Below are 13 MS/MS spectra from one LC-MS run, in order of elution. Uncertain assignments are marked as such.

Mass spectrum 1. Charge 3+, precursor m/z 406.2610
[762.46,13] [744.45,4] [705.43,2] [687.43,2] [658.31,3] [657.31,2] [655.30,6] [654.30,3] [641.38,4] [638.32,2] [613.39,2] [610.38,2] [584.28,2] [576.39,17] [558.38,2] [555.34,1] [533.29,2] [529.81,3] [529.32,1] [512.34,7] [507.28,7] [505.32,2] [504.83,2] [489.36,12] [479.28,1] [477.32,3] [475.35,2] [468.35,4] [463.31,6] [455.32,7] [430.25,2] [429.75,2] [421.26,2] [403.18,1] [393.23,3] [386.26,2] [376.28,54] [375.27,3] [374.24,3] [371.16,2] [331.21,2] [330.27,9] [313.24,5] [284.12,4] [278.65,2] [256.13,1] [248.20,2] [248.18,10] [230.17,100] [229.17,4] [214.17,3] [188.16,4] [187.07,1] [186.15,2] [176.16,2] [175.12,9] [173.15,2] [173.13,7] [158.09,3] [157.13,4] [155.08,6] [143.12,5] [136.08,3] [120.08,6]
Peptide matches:
#1 K[+229.1629]PGESLK[+229.1629] | probable, 95%
Modified residues: a TMT 6/10/11-plex tag on K1 and a TMT 6/10/11-plex tag on K7
Mass error: +1.6 ppm
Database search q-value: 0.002
Protein's organism: Homo sapiens
Precursor neutral mass: 1215.761 Da
Stretches of unproven order: none
Interpreted peaks:
230.17 → intact tag
376.28 → y1
576.39 → y3
762.46 → y5
489.36 → y2
330.27 → a1
512.34 → b3
455.32 → b2
284.12 → int PGE
744.45 → y5-H2O
641.38 → b4
613.39 → a4
705.43 → y4
558.38 → y3-H2O
371.16 → int PGES
430.25 → y6 2+
687.43 → y4-H2O

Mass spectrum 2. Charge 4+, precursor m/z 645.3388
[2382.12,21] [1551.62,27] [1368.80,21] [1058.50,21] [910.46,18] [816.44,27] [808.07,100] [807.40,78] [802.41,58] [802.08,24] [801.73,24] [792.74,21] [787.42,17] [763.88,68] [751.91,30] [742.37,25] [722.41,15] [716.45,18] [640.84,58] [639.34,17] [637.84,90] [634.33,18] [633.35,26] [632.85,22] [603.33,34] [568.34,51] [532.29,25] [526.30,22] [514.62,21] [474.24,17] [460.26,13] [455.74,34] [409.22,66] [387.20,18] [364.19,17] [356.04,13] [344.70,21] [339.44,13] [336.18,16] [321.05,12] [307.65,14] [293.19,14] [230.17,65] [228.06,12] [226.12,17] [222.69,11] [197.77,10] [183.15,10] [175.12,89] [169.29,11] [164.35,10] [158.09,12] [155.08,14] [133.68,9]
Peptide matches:
#1 [+229.1629]-QARPGPQSPGSPLEEERQTQR picked at isotope +1 | confident, 99%
Modified residues: a TMT 6/10/11-plex tag on the N-terminus
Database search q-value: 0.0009
Precursor neutral mass: 2577.326 Da (M+1 peak)
Stretches of unproven order: Q1-R3, P4-Q7, P9-G10, S11-L13, Q18-Q20
Interpreted peaks:
637.84 → b11-H2O 2+
175.12 → y1
807.40 → y14 2+
763.88 → y13 2+
409.22 → y6 2+
230.17 → intact tag
640.84 → p-NH3 4+
568.34 → b3-NH3
603.33 → b10 2+
751.91 → b13 2+
816.44 → b14 2+
532.29 → y4
801.73 → b20 3+
526.30 → b8 2+
1058.50 → y8-NH3
344.70 → y5 2+
387.20 → y3-NH3
226.12 → int PQ
336.18 → y5-NH3 2+
722.41 → b5-NH3
293.19 → b3 2+
155.08 → int PG
158.09 → y1-NH3

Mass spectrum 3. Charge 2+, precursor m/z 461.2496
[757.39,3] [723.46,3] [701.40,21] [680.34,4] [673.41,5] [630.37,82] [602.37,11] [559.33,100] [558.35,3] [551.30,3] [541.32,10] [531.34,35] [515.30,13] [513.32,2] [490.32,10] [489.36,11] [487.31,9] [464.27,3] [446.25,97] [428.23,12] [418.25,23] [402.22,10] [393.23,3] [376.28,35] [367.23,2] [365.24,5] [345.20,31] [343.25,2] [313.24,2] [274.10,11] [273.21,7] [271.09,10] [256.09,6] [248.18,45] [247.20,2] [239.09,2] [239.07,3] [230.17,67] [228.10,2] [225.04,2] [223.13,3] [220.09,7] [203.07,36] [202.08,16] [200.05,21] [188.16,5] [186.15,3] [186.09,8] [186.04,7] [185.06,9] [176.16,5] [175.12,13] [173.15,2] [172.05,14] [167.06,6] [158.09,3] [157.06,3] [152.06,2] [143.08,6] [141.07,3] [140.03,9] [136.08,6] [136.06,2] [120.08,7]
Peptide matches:
#1 [+229.1629]-DTIAANS picked at isotope +1 | probable, 90%
Modified residues: a TMT 6/10/11-plex tag on the N-terminus
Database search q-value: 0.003
Precursor neutral mass: 920.485 Da (M+1 peak)
Stretches of unproven order: N6-S7
Interpreted peaks:
559.33 → b3
446.25 → b2
630.37 → b4
230.17 → intact tag
203.07 → y2-NH3
531.34 → a3
345.20 → b1
418.25 → a2
701.40 → b5
202.08 → y2-H2O
428.23 → b2-H2O
602.37 → a4
274.10 → y3-NH3
541.32 → b3-H2O
186.09 → int AN
220.09 → y2
143.08 → int AA
673.41 → a5
158.09 → int AN-CO

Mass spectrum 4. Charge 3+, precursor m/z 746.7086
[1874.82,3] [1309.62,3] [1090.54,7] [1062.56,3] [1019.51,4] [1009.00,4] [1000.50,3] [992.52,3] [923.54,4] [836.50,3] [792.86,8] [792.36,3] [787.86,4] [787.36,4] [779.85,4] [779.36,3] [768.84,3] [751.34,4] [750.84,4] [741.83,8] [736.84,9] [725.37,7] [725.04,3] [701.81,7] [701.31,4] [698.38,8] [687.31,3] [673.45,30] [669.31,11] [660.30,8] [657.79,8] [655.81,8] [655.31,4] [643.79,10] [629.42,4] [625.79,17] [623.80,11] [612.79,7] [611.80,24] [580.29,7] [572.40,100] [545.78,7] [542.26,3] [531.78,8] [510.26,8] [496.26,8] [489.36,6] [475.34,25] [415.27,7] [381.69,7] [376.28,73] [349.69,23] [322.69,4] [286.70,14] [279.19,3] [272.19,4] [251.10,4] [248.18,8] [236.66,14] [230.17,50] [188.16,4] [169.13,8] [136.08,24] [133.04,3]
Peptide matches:
#1 [+229.1629]-NRM[+15.9949]DGTYAC[+57.0215]SYTPVK[+229.1629] picked at isotope +1 | confident, 99%
Modified residues: a TMT 6/10/11-plex tag on the N-terminus, oxidation on M3, carbamidomethylation on C9 and a TMT 6/10/11-plex tag on K15
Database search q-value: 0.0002
Protein's organism: Homo sapiens
Precursor neutral mass: 2237.104 Da (M+1 peak)
Stretches of unproven order: N1-D4, G5-Y7, A8-C9
Interpreted peaks:
572.40 → y3
376.28 → y1
230.17 → intact tag
673.45 → y4
475.34 → y2
136.08 → imm Y
286.70 → y3 2+
698.38 → b4-CH4SO
657.79 → b9 2+
725.37 → p-CH4SO 3+ isotope
381.69 → b4 2+
1090.54 → b8-CH4SO
701.81 → b10 2+ isotope
251.10 → int SY
1019.51 → b7-CH4SO
923.54 → y6
701.31 → b10 2+
542.26 → b7 2+
133.04 → imm C(cam)
836.50 → y5
725.04 → p-CH4SO 3+

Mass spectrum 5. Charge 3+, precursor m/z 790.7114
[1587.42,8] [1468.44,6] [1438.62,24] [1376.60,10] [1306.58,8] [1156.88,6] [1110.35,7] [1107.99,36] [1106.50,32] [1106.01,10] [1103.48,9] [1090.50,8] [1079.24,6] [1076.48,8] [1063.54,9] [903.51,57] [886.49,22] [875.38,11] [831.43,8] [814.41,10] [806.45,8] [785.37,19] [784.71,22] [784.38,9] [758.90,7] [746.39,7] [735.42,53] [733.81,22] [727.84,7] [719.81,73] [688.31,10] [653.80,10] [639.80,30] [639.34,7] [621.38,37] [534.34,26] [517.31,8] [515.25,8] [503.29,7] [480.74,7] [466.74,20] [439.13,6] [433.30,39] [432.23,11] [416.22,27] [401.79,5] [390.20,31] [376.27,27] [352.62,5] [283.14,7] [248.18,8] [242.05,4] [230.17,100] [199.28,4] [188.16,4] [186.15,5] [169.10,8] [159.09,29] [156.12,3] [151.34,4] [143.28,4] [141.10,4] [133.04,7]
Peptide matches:
#1 [+229.1629]-C[+57.0215]IGRDEC[+57.0215]WC[+57.0215]PANSTGK[+229.1629] picked at isotope +1 | confident, 99%
Modified residues: a TMT 6/10/11-plex tag on the N-terminus, carbamidomethylation on C1, carbamidomethylation on C7, carbamidomethylation on C9 and a TMT 6/10/11-plex tag on K16
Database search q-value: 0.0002
Protein's organism: Homo sapiens
Precursor neutral mass: 2369.112 Da (M+1 peak)
Stretches of unproven order: G3-D5, C7-W8
Interpreted peaks:
230.17 → intact tag
903.51 → y7
735.42 → y5
433.30 → y2
621.38 → y4
390.20 → b1
159.09 → imm W
376.27 → y1
416.22 → b5 2+
534.34 → y3
733.81 → b9 2+
784.71 → p-NH3 3+
653.80 → b8 2+
814.41 → b5-NH3
784.38 → p-H2O 3+
1103.48 → b7-NH3
1063.54 → y8
831.43 → b5
806.45 → y6
1306.58 → b8
169.10 → int PA
283.14 → int PAN
480.74 → b6 2+
133.04 → imm C(cam)
503.29 → b2
141.10 → int PA-CO

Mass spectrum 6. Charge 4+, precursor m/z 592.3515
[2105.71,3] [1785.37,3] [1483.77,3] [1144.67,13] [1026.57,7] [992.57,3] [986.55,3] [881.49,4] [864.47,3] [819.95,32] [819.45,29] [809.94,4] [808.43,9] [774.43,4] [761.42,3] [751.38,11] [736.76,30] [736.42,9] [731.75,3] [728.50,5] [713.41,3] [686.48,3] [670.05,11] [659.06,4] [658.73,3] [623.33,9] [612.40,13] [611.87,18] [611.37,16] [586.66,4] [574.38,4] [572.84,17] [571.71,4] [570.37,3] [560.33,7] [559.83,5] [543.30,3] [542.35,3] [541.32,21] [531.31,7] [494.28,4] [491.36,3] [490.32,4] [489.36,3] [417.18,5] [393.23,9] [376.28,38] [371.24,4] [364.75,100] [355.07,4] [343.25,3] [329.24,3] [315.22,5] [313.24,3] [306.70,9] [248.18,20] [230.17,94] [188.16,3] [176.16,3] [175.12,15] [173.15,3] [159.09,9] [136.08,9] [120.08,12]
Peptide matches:
#1 [+229.1629]-YTEQLK[+229.1629]PFGDVPRK[+229.1629] picked at isotope +1 | confident, 99%
Modified residues: a TMT 6/10/11-plex tag on the N-terminus, a TMT 6/10/11-plex tag on K6 and a TMT 6/10/11-plex tag on K14
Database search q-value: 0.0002
Protein's organism: Homo sapiens
Precursor neutral mass: 2365.377 Da (M+1 peak)
Stretches of unproven order: P7-D10, P12-R13
Interpreted peaks:
364.75 → y4 2+
230.17 → intact tag
376.28 → y1
819.95 → b10 2+ isotope
819.45 → b10 2+
611.87 → b6 2+ isotope
572.84 → y8 2+
611.37 → b6 2+
1144.67 → y8
612.40 → y3-NH3
120.08 → imm F
751.38 → b4
393.23 → b1
623.33 → b3
306.70 → y3-NH3 2+
136.08 → imm Y
417.18 → int PFGD
728.50 → y4
315.22 → y3 2+
494.28 → b2
864.47 → b5
986.55 → b13-H2O 2+

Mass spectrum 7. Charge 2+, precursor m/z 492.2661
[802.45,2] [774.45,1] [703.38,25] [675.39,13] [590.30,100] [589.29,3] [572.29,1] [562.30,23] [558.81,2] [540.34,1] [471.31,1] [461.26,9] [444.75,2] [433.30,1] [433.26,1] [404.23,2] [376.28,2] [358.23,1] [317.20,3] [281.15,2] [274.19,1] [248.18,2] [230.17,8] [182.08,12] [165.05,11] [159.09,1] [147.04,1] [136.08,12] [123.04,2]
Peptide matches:
#1 [+229.1629]-SSGEIVY | confident, 99%
Modified residues: a TMT 6/10/11-plex tag on the N-terminus
Mass error: +0.2 ppm
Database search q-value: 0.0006
Protein's organism: Homo sapiens
Precursor neutral mass: 982.518 Da
Stretches of unproven order: none
Interpreted peaks:
590.30 → b4
703.38 → b5
562.30 → a4
675.39 → a5
136.08 → imm Y
182.08 → y1
461.26 → b3
230.17 → intact tag
317.20 → b1
404.23 → b2
802.45 → b6
281.15 → y2
774.45 → a6
433.26 → a3
572.29 → b4-H2O

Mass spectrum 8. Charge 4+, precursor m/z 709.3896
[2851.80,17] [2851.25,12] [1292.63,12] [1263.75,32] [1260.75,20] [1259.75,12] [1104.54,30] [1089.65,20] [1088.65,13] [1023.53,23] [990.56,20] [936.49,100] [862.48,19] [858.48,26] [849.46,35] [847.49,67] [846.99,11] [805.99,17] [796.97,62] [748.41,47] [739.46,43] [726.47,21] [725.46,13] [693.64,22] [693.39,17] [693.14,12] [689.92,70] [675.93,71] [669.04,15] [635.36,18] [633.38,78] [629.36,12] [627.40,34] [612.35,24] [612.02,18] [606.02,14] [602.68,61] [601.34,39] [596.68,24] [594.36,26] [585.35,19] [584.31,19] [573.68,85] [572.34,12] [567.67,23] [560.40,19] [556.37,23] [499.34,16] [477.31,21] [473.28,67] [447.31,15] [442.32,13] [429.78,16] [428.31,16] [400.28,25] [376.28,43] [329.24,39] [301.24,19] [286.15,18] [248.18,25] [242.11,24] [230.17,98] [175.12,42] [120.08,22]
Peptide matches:
#1 [+229.1629]-GLVGAVARPTGGIVDM[+15.9949]ASSTFQGIQR picked at isotope +1 | probable, 90%
Modified residues: a TMT 6/10/11-plex tag on the N-terminus and oxidation on M16
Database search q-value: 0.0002
Protein's organism: Homo sapiens
Precursor neutral mass: 2833.529 Da (M+1 peak)
Stretches of unproven order: G1-L2, A7-R8, P9-G12, M16-A17, G23-Q25
Interpreted peaks:
936.49 → y8
230.17 → intact tag
633.38 → b12 2+
689.92 → b13 2+
473.28 → y4
796.97 → b15 2+
748.41 → y6
739.46 → b14 2+
175.12 → y1
601.34 → y5
849.46 → y7
627.40 → b5
400.28 → b2
556.37 → b4
1023.53 → y9
693.64 → p-CH4SO 4+ 2nd isotope
120.08 → imm F
477.31 → b8 2+
726.47 → b6
584.31 → y5-NH3
286.15 → y2-NH3
693.39 → p-CH4SO 4+ isotope
499.34 → b3
693.14 → p-CH4SO 4+
1292.63 → y12-CH4SO

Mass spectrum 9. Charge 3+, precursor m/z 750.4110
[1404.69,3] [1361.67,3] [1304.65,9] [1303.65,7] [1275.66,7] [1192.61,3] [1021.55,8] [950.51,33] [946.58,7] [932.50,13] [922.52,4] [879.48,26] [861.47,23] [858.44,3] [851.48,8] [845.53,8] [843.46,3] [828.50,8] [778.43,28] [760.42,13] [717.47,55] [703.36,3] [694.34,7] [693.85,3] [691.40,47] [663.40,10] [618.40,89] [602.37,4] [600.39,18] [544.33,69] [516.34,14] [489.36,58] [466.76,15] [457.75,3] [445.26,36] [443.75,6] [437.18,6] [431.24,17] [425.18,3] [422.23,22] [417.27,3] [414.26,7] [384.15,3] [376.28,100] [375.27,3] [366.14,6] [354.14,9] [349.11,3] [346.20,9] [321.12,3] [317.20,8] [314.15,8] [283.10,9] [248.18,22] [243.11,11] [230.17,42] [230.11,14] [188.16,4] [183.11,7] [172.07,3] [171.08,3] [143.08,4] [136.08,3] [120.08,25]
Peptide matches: not identified
Precursor neutral mass: 2248.211 Da

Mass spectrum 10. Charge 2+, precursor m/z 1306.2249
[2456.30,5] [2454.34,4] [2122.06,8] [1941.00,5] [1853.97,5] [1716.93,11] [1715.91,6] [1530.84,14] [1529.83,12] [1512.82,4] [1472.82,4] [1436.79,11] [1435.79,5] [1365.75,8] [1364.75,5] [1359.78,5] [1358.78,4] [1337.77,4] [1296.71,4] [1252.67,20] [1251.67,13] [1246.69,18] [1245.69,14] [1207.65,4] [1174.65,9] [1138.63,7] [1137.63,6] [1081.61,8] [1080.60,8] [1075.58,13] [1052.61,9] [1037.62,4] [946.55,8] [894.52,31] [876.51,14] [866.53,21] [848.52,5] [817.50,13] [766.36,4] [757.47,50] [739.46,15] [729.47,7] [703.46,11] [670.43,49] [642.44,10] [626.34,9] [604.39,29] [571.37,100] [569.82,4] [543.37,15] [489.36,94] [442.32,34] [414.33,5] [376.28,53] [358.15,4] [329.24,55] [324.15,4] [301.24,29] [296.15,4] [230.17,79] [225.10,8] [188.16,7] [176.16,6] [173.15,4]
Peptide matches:
#1 [+229.1629]-VIEVSHWGNIAVEENVDLK[+229.1629] picked at isotope +2 | confident, 99%
Modified residues: a TMT 6/10/11-plex tag on the N-terminus and a TMT 6/10/11-plex tag on K19
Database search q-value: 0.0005
Protein's organism: Homo sapiens
Precursor neutral mass: 2610.435 Da (M+2 peak)
Stretches of unproven order: none
Interpreted peaks:
571.37 → b3
489.36 → y2
230.17 → intact tag
329.24 → b1
376.28 → y1
757.47 → b5
670.43 → b4
442.32 → b2
894.52 → b6
604.39 → y3
301.24 → a1
866.53 → a6
1252.67 → b9 isotope
1246.69 → y9 isotope
543.37 → a3
739.46 → b5-H2O
1245.69 → y9
1530.84 → y12 isotope
876.51 → b6-H2O
817.50 → y5
1075.58 → y7
1251.67 → b9
1529.83 → y12
703.46 → y4
1716.93 → y13 isotope
1436.79 → b11 isotope
642.44 → a4
1052.61 → a7
1174.65 → y8
626.34 → b9 2+
225.10 → int SH
1081.61 → b7 isotope
1080.60 → b7
946.55 → y6
1365.75 → b10 isotope
729.47 → a5
1138.63 → b8 isotope
1715.91 → y13
1137.63 → b8
1359.78 → y10 isotope
1364.75 → b10
1435.79 → b11
414.33 → a2
296.15 → int HW-CO
358.15 → int WGN
1512.82 → y12-NH3
1358.78 → y10
324.15 → int HW
1296.71 → p-NH3 2+
1472.82 → y11

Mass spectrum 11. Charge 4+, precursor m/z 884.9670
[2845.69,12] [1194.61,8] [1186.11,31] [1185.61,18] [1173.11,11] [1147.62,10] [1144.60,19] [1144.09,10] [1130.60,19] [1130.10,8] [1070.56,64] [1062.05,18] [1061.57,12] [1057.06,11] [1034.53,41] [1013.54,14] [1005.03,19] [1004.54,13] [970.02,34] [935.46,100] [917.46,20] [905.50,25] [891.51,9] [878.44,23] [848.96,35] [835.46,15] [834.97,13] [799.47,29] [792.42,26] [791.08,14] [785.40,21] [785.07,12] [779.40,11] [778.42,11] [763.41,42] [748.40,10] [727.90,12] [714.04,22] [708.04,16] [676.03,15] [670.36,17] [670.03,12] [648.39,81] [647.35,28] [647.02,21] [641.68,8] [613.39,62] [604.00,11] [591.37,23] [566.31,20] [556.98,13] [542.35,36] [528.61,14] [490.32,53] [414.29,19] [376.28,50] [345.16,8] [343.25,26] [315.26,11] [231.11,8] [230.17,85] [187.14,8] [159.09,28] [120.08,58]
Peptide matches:
#1 [+229.1629]-LAQAWFNTHRELLESNFTLVGDDGTNK[+229.1629] picked at isotope +2 | confident, 99%
Modified residues: a TMT 6/10/11-plex tag on the N-terminus and a TMT 6/10/11-plex tag on K27
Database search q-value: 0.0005
Protein's organism: Homo sapiens
Precursor neutral mass: 3535.839 Da (M+2 peak)
Stretches of unproven order: F6-R10
Interpreted peaks:
935.46 → y7
230.17 → intact tag
648.39 → y4
1070.56 → b16 2+
613.39 → b4
120.08 → imm F
490.32 → y2
376.28 → y1
763.41 → y5
1034.53 → y8
542.35 → b3
848.96 → b12 2+
970.02 → b14 2+
1186.11 → b18-NH3 2+
799.47 → b5
159.09 → imm W
647.35 → b14 3+ isotope
792.42 → b11 2+
343.25 → b1
905.50 → b13 2+
878.44 → y6
591.37 → y3
714.04 → b16 3+
647.02 → b14 3+
566.31 → b12 3+
917.46 → y7-H2O
1005.03 → b15-NH3 2+
1130.60 → y9-NH3
414.29 → b2
1144.60 → b8-NH3
1062.05 → b16-NH3 2+
1185.61 → b18-H2O 2+
676.03 → b15 3+
528.61 → b11 3+
1013.54 → b15 2+
1004.54 → b15-H2O 2+
727.90 → b10 2+
604.00 → b13 3+
315.26 → a1
1147.62 → y9
1144.09 → b17 2+
1194.61 → b18 2+

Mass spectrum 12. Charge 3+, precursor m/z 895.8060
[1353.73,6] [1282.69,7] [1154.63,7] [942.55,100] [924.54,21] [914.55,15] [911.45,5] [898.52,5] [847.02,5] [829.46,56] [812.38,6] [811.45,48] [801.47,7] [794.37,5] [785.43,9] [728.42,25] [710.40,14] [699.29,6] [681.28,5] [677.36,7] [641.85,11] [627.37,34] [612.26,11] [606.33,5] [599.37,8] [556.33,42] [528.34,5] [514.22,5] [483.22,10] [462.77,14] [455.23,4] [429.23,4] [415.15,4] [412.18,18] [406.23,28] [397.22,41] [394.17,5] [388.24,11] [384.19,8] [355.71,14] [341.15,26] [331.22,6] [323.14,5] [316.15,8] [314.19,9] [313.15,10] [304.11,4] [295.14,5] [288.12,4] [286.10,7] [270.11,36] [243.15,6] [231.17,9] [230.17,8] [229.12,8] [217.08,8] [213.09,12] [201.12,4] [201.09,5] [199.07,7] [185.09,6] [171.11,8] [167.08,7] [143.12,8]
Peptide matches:
#1 [+229.1629]-TGPAATTLPDGAAAESLVESSEVAVI | probable, 90%
Modified residues: a TMT 6/10/11-plex tag on the N-terminus
Mass error: +0.1 ppm
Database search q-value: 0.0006
Protein's organism: Homo sapiens
Precursor neutral mass: 2684.396 Da
Stretches of unproven order: P3-A4, P9-D10, G11-A12, A14-A24, V25-I26
Interpreted peaks:
942.55 → b8
829.46 → b7
811.45 → b7-H2O
556.33 → b4
270.11 → int PDG
627.37 → b5
341.15 → int PDGA
728.42 → b6
924.54 → b8-H2O
412.18 → int PDGAA
914.55 → a8
710.40 → b6-H2O
213.09 → int PD
388.24 → b2
483.22 → int PDGAAA
231.17 → y2
171.11 → int VA
599.37 → a5
230.17 → intact tag
217.08 → int ES
316.15 → int VES
229.12 → int VE
143.12 → int VA-CO
1282.69 → b12
199.07 → int ES-H2O
801.47 → a7
1154.63 → b10
286.10 → int ESS-H2O
185.09 → int PD-CO
331.22 → b1
1353.73 → b13
528.34 → a4
201.09 → int AE
288.12 → int AES
304.11 → int ESS
201.12 → int SL
429.23 → int ESLV

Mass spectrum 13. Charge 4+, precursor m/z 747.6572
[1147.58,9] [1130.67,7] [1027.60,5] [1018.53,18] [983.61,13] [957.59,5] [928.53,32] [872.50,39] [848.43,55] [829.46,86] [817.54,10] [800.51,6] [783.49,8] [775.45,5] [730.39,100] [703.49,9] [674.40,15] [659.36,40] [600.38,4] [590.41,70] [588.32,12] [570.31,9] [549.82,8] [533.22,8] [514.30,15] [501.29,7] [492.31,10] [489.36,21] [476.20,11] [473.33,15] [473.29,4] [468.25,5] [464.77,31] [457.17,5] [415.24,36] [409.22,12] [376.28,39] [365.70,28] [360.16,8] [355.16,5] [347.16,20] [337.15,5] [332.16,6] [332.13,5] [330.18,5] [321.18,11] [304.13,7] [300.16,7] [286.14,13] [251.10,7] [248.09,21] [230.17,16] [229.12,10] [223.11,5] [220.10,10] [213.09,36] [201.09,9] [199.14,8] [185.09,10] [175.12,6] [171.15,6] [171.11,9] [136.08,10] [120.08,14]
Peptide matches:
#1 [+229.1629]-DGVSAAVVVAEM[+15.9949]ASYLETMNITLK[+229.1629] picked at isotope +1 | possible, 60%
#2 [+229.1629]-DGVSAAVVVAEMASYLETM[+15.9949]NITLK[+229.1629] picked at isotope +1 | unlikely, 30%
Protein's organism: Homo sapiens
Precursor neutral mass: 2986.600 Da (M+1 peak)
Interpreted peaks, taking the likeliest candidate:
730.39 → b6
829.46 → b7
590.41 → y3
659.36 → b5
376.28 → y1
928.53 → b8
489.36 → y2
230.17 → intact tag
588.32 → b4
136.08 → imm Y
817.54 → y5
201.09 → int AE
171.11 → int AV
703.49 → y4
570.31 → b4-H2O
199.14 → int VV
501.29 → b3
300.16 → int VAE
251.10 → int SY
800.51 → y5-NH3
171.15 → int VV-CO
223.11 → int SY-CO
1027.60 → b9
473.29 → a3

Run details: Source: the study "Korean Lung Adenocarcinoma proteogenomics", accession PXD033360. Material from Homo sapiens was analysed. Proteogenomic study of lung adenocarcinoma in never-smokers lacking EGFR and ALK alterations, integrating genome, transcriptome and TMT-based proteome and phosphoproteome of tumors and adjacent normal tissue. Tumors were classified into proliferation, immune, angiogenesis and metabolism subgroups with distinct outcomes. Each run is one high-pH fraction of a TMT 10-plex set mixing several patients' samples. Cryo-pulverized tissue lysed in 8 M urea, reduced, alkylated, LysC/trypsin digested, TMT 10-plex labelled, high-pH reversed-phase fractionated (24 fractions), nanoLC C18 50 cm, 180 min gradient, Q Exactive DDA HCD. Conditions of this sample: material: lung tissue; clinical group: never-smoker lung adenocarcinoma without EGFR or ALK alteration; extract: tryptic peptides, high-pH reversed-phase fraction, global proteome; fraction: 16. The protease used was trypsin. MS instrument: Q Exactive | fragmentation: HCD.